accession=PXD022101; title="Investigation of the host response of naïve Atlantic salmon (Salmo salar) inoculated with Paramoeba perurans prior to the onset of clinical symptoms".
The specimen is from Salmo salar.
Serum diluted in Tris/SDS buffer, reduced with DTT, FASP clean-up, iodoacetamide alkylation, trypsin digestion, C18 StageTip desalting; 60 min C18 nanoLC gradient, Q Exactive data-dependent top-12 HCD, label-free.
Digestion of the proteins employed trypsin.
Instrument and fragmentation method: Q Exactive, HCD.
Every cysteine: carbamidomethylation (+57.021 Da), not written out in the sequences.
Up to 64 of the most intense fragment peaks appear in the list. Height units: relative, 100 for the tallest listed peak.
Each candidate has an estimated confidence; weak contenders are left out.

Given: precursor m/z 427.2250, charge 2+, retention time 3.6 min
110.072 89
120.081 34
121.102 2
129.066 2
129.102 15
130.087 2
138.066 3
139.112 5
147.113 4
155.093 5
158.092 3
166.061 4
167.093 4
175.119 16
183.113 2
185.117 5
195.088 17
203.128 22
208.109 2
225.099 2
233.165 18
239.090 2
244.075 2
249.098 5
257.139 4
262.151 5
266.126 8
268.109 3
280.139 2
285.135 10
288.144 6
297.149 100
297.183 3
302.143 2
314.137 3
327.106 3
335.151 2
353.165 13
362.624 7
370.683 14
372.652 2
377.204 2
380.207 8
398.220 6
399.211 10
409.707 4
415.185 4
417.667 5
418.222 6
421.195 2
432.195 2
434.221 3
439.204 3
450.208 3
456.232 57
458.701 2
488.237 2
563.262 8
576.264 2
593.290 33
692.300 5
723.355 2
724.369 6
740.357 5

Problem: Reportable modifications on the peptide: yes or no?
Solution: Negative.

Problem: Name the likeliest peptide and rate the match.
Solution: LFHGHSR
Chance of being right: 99%

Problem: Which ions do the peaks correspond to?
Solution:
175.119,y1 +R
262.151,y2 +S
399.211,y3 +H
456.232,y4 +G
593.290,y5 +H
297.149,y5^2
740.357,y6 +F
370.683,y6^2
398.220,b3 +LFH
158.092,y1-NH3
439.204,y4-NH3
576.264,y5-NH3
288.144,y5-H2O^2
380.207,b3-H2O
233.165,a2
418.222,precursor-H2O^2
167.093,internal HG-CO
195.088,internal HG
225.099,internal HS
257.139,internal FH-CO
285.135,internal FH
110.072,Imm-H
120.081,Imm-F
Apparently also in the isolation window: HQPSHEECVR (3+), giving b2 266.126, y3 434.221, b4 450.208, y4 563.262, y5 692.300